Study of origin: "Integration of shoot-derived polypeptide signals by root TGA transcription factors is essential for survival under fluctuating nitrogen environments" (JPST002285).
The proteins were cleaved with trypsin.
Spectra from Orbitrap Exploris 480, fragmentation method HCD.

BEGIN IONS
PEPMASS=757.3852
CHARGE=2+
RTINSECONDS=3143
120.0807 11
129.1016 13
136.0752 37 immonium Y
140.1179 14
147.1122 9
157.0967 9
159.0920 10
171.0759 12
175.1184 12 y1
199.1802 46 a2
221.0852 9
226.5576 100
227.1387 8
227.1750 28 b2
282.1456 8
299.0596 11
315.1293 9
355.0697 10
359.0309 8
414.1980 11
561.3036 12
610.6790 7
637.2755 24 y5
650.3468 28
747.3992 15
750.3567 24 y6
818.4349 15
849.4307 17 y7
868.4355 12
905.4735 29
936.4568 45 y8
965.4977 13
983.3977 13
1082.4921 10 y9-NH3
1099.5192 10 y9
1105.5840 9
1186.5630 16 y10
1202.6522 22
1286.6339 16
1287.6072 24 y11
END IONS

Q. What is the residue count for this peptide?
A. Its length is 13 residues.

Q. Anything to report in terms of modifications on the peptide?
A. Yes. What should be reported: carbamidomethylation on C10.

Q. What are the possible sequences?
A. LLTSYSVLTC(cam)SNR
Match confidence: confident
Alternative assignments: none

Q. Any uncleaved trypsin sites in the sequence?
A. None.

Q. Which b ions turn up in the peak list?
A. b2.